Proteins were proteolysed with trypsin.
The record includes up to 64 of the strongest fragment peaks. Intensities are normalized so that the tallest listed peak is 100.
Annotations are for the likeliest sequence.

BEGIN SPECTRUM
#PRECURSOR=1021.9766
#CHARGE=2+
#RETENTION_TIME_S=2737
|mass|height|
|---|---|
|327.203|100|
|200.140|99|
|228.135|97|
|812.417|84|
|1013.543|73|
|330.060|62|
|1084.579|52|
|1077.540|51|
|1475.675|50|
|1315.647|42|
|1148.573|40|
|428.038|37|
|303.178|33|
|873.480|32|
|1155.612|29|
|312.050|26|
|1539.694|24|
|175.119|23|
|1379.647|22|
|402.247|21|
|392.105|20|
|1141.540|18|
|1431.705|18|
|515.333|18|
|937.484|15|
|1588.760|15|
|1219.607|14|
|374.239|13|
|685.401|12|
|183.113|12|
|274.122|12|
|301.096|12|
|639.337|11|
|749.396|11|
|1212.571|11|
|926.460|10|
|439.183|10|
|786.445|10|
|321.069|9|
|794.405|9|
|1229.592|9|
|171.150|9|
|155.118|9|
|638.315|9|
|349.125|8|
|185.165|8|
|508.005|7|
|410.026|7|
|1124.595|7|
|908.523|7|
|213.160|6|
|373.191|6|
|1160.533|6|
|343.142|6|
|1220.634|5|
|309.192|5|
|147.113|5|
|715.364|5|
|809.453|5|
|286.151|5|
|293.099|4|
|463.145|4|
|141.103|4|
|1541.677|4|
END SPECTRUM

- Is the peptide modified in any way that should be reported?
  Yes, the following: carbamidomethylation on C5, carbamidomethylation on C6, oxidation on M10 and oxidation on M14.

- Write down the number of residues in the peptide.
  18 residues in total.

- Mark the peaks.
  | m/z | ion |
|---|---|
| 175.119 | y(1) |
| 200.140 | a(2) |
| 228.135 | b(2) |
| 286.151 | y(2)-NH3 |
| 303.178 | y(2) |
| 309.192 | b(3)-H2O |
| 327.203 | b(3) |
| 373.191 | int(VLC(+57.02)) |
| 392.105 | int(C(+57.02)C(+57.02)A) |
| 402.247 | y(3) |
| 463.145 | int(C(+57.02)C(+57.02)AA) |
| 515.333 | y(4) |
| 685.401 | y(6)-CH4SO |
| 749.396 | y(6) |
| 786.445 | y(7)-CH4SO |
| 873.480 | y(8)-CH4SO |
| 937.484 | y(8) |
| 1077.540 | y(10)-CH4SO |
| 1141.540 | y(10) |
| 1148.573 | y(11)-CH4SO |
| 1212.571 | y(11) |
| 1219.607 | y(12)-CH4SO |
| 1379.647 | y(13)-CH4SO |

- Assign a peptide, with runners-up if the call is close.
  NIVLC(+57.02)C(+57.02)AAGM(+15.99)STSM(+15.99)LVQR
How sure: 99%
Lower-ranked matches: none close

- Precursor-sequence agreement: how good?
  The calculated m/z is 1021.9781, so the error is -1.5 ppm.

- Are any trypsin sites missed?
  The peptide contains none.

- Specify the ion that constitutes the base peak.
  That peak, m/z 327.203, is b(3): the first 3 residues (NIV), charge 1+.

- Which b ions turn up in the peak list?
  b2 and b3.